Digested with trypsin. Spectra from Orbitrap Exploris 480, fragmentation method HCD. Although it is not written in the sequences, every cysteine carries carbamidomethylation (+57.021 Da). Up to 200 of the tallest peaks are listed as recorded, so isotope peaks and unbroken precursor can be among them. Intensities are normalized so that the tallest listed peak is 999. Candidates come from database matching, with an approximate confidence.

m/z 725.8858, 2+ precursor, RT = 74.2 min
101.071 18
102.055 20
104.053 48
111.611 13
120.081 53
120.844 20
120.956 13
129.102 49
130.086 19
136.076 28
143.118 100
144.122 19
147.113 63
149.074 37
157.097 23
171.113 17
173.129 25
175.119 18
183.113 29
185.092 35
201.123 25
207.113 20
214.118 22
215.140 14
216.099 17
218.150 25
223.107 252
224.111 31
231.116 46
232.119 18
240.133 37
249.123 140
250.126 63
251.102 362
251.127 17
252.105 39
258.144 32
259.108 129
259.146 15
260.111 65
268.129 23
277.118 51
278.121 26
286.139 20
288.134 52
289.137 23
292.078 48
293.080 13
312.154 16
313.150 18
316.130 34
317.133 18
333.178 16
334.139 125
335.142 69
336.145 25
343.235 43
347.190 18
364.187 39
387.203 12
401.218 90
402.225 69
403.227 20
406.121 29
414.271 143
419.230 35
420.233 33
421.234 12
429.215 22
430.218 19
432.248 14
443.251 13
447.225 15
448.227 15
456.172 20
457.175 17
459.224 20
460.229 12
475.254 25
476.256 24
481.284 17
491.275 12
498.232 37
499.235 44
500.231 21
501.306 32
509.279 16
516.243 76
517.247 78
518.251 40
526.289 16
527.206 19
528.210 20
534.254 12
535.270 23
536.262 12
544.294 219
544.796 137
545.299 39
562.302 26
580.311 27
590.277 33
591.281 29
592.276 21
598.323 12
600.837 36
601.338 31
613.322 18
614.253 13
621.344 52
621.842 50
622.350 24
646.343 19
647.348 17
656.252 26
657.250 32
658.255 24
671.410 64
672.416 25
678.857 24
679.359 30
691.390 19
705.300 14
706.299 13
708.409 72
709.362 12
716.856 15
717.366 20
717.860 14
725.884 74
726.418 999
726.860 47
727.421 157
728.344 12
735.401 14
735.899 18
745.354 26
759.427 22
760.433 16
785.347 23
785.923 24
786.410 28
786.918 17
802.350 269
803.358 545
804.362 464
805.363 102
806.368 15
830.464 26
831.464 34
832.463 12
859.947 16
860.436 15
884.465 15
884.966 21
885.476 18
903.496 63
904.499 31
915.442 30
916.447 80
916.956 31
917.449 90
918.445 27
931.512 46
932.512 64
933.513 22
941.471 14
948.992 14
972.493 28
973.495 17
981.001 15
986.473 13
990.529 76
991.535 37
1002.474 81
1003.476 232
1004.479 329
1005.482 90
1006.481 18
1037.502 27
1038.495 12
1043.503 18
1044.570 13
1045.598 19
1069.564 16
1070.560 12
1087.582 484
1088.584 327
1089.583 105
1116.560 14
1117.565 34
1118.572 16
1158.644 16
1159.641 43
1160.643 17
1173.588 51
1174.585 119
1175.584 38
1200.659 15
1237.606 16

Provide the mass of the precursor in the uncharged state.
First m/z − 1.00728, then × 2: 1449.757 Da.

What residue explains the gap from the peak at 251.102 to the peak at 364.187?
For a gap of 113.085, the match is leucine or isoleucine (L/I), with residue mass 113.084.

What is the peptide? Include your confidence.
SYIPSTMGLSAPVK
Est. probability: 0.99
Also possible: none close

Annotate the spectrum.
1087.582,y11
251.102,b2
1088.584,y11 M+1
223.107,a2
544.294,y11^2
414.271,y4
544.796,y11^2 M+1
1089.583,y11 M+2
990.529,y10
725.884,p^2
671.410,y7
903.496,y9
147.113,y1
129.102,y1-H2O
104.053,imm M
343.235,y3
545.299,y11^2 M+2
252.105,b2 M+1
364.187,b3
991.535,y10 M+1
240.133,GLS-H2O internal
600.837,y12^2
258.144,GLS internal
501.306,y5
224.111,a2 M+1
904.499,y9 M+1
601.338,y12^2 M+1
136.076,imm Y
1037.502,b10
672.416,y7 M+1
268.129,PST-H2O internal
717.366,p-NH3^2
286.139,PST internal
130.086,y1-NH3
1069.564,y11-H2O
1200.659,y12
443.251,y9-H2O^2
1070.560,y11-H2O M+1
Likely interfering peptide: EFGISIPDDQAEK/2 at m/z 724.85, with b2 277.118, b3 334.139, y3 347.190, b4 447.225, y4 475.254, b5 534.254, y5 590.277, y6 705.300, y8 915.442, y9 1002.474